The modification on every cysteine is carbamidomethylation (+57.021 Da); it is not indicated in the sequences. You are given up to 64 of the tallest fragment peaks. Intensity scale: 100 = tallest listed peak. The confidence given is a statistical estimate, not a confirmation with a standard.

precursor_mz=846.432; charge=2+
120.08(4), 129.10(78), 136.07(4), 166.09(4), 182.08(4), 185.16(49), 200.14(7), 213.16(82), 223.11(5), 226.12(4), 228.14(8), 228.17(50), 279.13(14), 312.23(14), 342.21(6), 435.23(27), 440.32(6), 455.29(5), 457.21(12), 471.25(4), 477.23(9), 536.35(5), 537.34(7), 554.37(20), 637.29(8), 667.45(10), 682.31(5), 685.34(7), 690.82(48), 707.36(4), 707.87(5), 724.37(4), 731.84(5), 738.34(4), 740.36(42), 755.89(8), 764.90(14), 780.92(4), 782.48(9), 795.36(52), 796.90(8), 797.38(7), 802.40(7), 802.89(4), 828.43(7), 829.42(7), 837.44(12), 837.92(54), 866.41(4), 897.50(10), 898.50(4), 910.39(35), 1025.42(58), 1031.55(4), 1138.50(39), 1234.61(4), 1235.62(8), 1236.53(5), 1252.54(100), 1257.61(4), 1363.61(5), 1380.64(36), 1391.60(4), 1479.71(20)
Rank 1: VIVKNIDDGTSDRPY
Confidence: confident
Calculated monoisotopic mass: 1690.8526 Da
Bond coverage: 13 of 14
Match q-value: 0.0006
Species: Homo sapiens
Precursor neutral mass: 1690.849 Da
Order not shown by the fragments: S11-D12
Peak annotations: 182.08 y1; 279.13 y2; 435.23 y3; 637.29 y5; 738.34 y6; 795.36 y7; 910.39 y8; 1025.42 y9; 1138.50 y10; 1252.54 y11; 1380.64 y12; 690.82 y12 2+; 1479.71 y13; 740.36 y13 2+; 796.90 y14 2+; 213.16 b2; 312.23 b3; 440.32 b4; 554.37 b5; 667.45 b6; 782.48 b7; 897.50 b8; 707.36 b13 2+; 755.89 b14 2+; 1363.61 y12-NH3; 682.31 y12-NH3 2+; 731.84 y13-NH3 2+; 536.35 b5-H2O; 537.34 b5-NH3; 185.16 a2; 837.92 precursor-NH3 2+; 200.14 internal NI-CO; 228.14 internal NI; 228.17 internal VK; 342.21 internal VKN; 455.29 internal IVKN; 136.07 imm Y; 707.87 b13 2+ 13C

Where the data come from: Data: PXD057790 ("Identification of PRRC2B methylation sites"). Species: Homo sapiens. The sample: strain: HEK 293T; extract: chymotrypsin digest. The digestion used chymotrypsin. Fragmentation: HCD; instrument: Q Exactive.